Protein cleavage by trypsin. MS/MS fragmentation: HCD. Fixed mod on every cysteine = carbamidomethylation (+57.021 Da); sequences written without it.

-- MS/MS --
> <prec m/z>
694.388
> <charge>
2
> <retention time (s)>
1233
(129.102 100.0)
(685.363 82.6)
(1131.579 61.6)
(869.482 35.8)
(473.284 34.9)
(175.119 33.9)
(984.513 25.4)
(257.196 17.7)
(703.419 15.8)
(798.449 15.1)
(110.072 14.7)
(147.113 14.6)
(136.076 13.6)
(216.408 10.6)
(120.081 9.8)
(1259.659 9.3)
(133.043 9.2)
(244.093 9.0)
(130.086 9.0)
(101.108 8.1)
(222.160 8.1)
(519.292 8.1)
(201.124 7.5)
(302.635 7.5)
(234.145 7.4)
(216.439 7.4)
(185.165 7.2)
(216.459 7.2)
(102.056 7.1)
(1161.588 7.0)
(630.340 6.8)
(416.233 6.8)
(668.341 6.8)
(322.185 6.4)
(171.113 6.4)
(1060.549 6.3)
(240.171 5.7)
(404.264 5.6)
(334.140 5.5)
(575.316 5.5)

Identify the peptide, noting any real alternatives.
KKFDAIPDQVAR
Match confidence: almost certain, 99%
Other contenders: nothing close

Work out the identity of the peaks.
y6 = 685.363, y10 = 1131.579, y8 = 869.482, y4 = 473.284, y1 = 175.119, y9 = 984.513, b2 = 257.196, b6 = 703.419, y7 = 798.449, F immonium = 120.081, y11 = 1259.659, int. DQ = 244.093, a1 = 101.108, b4 = 519.292, y11 2+ = 630.340, y6-NH3 = 668.341, int. VA = 171.113, b2-NH3 = 240.171, b3 = 404.264, int. FDA = 334.140

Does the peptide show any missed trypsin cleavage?
2, on the C-terminal side of K1 and K2.

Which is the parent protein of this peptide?
Large ribosomal subunit protein uL13 (EmuJ_000423900, A0A068XX88), residues 172 to 183.

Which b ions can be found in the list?
b2, b3, b4 and b6.

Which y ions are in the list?
y1, y4, y6, y7, y8, y9, y10 and y11.